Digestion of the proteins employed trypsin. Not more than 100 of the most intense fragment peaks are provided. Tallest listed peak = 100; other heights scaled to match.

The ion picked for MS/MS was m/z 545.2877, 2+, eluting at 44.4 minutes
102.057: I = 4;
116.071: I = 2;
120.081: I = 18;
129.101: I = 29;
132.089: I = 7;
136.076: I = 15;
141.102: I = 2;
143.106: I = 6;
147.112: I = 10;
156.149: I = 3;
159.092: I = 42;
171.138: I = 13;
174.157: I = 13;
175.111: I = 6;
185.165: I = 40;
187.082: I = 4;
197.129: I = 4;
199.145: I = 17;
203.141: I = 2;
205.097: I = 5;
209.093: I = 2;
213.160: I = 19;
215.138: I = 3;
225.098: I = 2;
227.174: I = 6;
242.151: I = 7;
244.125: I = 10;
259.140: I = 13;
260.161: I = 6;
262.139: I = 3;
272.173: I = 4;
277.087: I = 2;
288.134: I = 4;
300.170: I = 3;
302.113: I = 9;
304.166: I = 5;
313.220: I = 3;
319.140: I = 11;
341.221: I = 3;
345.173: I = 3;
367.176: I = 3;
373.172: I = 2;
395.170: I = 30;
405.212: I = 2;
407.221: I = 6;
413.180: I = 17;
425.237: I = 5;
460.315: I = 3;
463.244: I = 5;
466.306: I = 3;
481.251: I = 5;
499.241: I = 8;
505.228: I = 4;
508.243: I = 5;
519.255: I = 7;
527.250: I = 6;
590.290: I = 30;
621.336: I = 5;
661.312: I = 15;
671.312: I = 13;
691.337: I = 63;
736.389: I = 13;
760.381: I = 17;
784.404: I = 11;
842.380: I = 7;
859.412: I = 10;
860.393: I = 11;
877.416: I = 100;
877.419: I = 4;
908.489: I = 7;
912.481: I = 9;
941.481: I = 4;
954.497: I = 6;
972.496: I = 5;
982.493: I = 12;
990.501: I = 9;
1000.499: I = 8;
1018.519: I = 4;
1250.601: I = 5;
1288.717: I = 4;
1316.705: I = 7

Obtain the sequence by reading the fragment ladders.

The precursor appears at m/z 545.2877 with charge 2+; its neutral mass is 1088.561 Da.

y ions: C-terminus first, starting mass water plus a proton (19.018):
y ion 405.212: +386.194 = a gap of unknown composition
y ion 519.255: +114.043 = N
y ion 590.290: +71.035 = A
y ion 691.337: +101.047 = T
y ion 877.416: +186.079 = W
y ion 990.501: +113.085 = L/I
Subtract the last y ion from the whole peptide (MH+): 99.07 = V

Putting the steps together: VLWTAN[gap 386.194]. This is not a full sequence. I and L are not distinguished.

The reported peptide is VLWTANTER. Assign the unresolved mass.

TER weighs 386.191, for the gap of 386.194.
The whole peptide comes to 1088.561 Da, against 1088.561 measured.

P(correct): 99%
Matched peaks: W immonium 159.09 | a2+ 185.17 | b2+ 213.16 | internal LW-CO 272.17 | internal WT 288.13 | internal LW 300.17 | y3+ 405.21 | y4+ 519.26 | y5+ 590.29 | y6+ 691.34 | y7-H2O+ 859.41 | y7-NH3+ 860.39 | y7+ 877.42 | y8-H2O+ 972.50 | y8+ 990.50